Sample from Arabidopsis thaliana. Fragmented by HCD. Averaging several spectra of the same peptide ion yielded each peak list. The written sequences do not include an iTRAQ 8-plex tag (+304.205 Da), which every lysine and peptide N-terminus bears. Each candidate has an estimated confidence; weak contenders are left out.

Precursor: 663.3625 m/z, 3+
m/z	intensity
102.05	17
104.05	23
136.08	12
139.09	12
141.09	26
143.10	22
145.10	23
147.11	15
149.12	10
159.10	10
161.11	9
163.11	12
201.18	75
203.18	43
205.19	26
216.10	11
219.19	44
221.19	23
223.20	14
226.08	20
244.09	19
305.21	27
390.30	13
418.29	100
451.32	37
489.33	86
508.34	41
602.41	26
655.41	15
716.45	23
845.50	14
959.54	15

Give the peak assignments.
451.32 y1; 508.34 y2; 418.29 b1; 489.33 b2; 602.41 b3; 716.45 b4; 845.50 b5; 959.54 b6; 390.30 a1; 216.10 internal-NE-CO; 226.08 internal-NE-H2O; 244.09 internal-NE; 102.05 immonium E; 104.05 immonium M; 305.21 tag ion

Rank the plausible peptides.
IAINENMNEFGK
Certainty: 99%